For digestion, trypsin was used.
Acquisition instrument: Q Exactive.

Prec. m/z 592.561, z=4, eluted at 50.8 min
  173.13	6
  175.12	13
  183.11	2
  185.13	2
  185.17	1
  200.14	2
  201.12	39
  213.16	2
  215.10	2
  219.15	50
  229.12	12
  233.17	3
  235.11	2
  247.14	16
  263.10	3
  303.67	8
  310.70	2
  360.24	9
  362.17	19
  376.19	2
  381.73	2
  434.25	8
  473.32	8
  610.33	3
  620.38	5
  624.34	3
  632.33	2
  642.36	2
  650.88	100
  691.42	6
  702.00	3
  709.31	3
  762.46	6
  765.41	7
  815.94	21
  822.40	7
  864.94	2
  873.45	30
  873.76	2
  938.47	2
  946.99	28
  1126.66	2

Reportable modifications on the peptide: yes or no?
No modifications to list.

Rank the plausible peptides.
  FVDLFDTNDPREGVAAFLGKR (confidence 0.99)

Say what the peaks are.
175.12  y1 +R
360.24  y3 +GK
473.32  y4 +L
620.38  y5 +F
310.70  y5++
691.42  y6 +A
762.46  y7 +A
381.73  y7++
650.88  y12++
434.25  y12+++
765.41  y14++ +ND
815.94  y15++ +T
873.45  y16++ +D
946.99  y17++ +F
247.14  b2 +FV
362.17  b3 +D
642.36  y12-NH3++
864.94  y16-NH3++
938.47  y17-NH3++
219.15  a2
201.12  internal DL-CO
215.10  internal VD
229.12  internal DL
235.11  internal FD-CO
263.10  internal FD
376.19  internal DLF

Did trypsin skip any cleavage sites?
2, after R11 and K20.

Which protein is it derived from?
Enoyl-CoA hydratase (C5615_23825, A0A2S8IKM4, Burkholderia cepacia), residues 231 to 251 (shared; other genes: 13).

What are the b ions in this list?
b2 and b3.

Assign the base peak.
Ion y12++ is the peak at m/z 650.88: the last 12 residues (PREGVAAFLGKR), charge 2+.